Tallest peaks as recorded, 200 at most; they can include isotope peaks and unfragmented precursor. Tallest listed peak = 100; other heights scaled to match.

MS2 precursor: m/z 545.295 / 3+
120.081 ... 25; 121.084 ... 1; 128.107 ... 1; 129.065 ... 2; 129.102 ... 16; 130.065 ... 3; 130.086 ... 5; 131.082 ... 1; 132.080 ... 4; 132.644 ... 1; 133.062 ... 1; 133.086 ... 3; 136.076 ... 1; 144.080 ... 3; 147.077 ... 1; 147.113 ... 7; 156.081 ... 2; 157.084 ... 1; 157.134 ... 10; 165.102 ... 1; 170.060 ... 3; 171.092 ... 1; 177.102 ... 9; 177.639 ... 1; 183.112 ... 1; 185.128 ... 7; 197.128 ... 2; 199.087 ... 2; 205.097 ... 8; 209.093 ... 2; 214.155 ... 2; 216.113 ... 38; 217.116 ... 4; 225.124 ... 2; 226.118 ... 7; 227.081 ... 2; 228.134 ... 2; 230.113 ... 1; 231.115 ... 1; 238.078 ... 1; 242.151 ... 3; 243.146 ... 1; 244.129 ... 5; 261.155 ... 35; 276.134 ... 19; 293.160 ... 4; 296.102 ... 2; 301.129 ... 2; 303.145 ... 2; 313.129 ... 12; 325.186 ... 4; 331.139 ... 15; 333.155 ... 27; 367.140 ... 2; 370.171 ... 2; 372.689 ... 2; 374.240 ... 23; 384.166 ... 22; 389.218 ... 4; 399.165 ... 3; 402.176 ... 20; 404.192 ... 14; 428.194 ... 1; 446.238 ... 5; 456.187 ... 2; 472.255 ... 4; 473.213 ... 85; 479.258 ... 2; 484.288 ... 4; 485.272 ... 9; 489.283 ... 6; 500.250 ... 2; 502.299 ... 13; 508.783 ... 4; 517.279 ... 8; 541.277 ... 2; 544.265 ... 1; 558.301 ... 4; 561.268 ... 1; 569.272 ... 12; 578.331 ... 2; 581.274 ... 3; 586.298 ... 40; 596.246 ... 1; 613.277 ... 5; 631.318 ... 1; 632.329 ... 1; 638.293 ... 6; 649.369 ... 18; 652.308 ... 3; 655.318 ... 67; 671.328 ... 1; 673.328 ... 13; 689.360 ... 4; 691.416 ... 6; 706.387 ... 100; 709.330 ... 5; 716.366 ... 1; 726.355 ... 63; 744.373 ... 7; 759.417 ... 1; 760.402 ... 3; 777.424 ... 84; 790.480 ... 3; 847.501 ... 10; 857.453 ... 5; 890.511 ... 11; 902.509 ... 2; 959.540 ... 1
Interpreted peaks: Imm-F = 120.081, Imm-F 13C = 121.084, internal-AG = 129.065, y1-H2O+ = 129.102, y1-NH3+ = 130.086, y2++ = 131.082, y1+ = 147.113, internal-AL-CO = 157.134, internal-GF-CO = 177.102, internal-AL = 185.128, internal-GF = 205.097, internal-QI-CO = 214.155, a1+ = 216.113, a1+ 13C = 217.116, internal-IN = 228.134, internal-SAA = 230.113, internal-QI = 242.151, y2-H2O+ = 243.146, y2-NH3+ = 244.129, y2+ = 261.155, internal-FQ = 276.134, a2+ = 303.145, b2-H2O+ = 313.129, y5++ = 325.186, b2+ = 331.139, internal-GFQ = 333.155, y3+ = 374.240, b3-H2O+ = 384.166, y7++ = 389.218, b3+ = 402.176, internal-AGFQ = 404.192, internal-GFQI = 446.238, b4+ = 473.213, y4-H2O+ = 484.288, y4-NH3+ = 485.272, y4+ = 502.299, a5+ = 558.301, b5+ = 586.298, y5+ = 649.369, b6-H2O+ = 655.318, b6+ = 673.328, y6-NH3+ = 689.360, y6+ = 706.387, b7-H2O+ = 726.355, b7+ = 744.373, y7-NH3+ = 760.402, y7+ = 777.424, b8+ = 857.453, y8+ = 890.511
Best match: [+57.0215]-WSAALSALAGFQINK
Chance of being right: 75%

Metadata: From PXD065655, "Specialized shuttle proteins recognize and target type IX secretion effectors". Derived from Flavobacterium johnsoniae. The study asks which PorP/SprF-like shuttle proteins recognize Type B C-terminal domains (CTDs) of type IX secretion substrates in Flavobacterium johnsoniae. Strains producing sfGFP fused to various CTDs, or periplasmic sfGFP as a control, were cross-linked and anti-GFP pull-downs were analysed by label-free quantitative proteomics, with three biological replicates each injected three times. Sample conditions: strain: CJ1827 (streptomycin-resistant derivative of ATCC 17061); material: cell lysate; medium: Casitone Yeast Extract (CYE); extract: anti-GFP co-immunoprecipitation after DSSO cross-linking. The enzyme used for digestion was trypsin. MS instrument: Q Exactive Plus. Fragments with a clear isotope pattern were recalculated as singly charged ions.